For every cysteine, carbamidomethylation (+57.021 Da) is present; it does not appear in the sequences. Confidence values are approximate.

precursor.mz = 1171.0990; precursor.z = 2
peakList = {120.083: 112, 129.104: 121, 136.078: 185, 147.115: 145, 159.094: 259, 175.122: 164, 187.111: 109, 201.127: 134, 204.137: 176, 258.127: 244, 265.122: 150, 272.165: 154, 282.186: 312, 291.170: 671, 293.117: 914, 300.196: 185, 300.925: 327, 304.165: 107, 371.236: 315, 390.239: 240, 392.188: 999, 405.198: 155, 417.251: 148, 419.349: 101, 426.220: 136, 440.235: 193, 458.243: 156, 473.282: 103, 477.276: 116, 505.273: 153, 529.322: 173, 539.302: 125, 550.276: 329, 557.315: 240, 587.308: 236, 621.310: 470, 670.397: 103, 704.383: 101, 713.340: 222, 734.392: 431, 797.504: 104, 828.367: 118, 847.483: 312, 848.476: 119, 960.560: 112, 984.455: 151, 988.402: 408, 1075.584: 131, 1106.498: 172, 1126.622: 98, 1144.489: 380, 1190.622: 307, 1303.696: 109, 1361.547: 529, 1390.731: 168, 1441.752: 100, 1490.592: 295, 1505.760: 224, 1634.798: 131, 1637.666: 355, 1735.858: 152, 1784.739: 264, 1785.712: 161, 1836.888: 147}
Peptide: YEVITTEDSLDDIILGM[+15.9949]IER
Probability correct: 0.99
Mods: oxidation on M17
Monoisotopic mass: 2340.1407 Da
Mass error: +18.3 ppm
Protein match: Protein translocase subunit SecA (secA, A0A2X0R1Y7)
Location: 613-632
Organism: Brochothrix thermosphacta
Measured neutral mass: 2340.183 Da
Order not shown by the fragments: Y1-E2, G16-M17
Matched peaks: {"y(1)": 175.12, "y(2)": 304.17, "y(3)": 417.25, "y(5)": 621.31, "y(6)": 734.39, "y(7)": 847.48, "y(8)": 960.56, "y(9)": 1075.58, "y(10)": 1190.62, "y(11)": 1303.70, "y(12)": 1390.73, "y(13)": 1505.76, "y(14)": 1634.80, "y(15)": 1735.86, "y(16)": 1836.89, "b(2)": 293.12, "b(3)": 392.19, "b(4)": 505.27, "y(6)-CH4SO": 670.40, "y(10)-CH4SO": 1126.62, "y(10)-NH3++": 587.31, "a(2)": 265.12, "a(4)": 477.28, "imm. Y": 136.08}
Probably co-isolated: VSIAWFFEGCGVCDYCVSGK (2+), giving y(1) 147.12, b(2) 187.11, y(2) 204.14, y(3) 291.17, b(3) 300.20, y(4) 390.24, b(5) 557.32, b(6) 704.38, y(6) 713.34, y(7) 828.37, y(8) 988.40, y(10) 1144.49, y(12) 1361.55, y(13) 1490.59, y(14) 1637.67

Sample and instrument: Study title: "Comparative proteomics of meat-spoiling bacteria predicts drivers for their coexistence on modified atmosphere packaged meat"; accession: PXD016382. Experimental condition: material: bacterial cells; medium: meat simulation medium; time: exponential growth phase. Digestion protease: trypsin. Peptides were fragmented with HCD and the spectra were recorded on Q Exactive HF-X.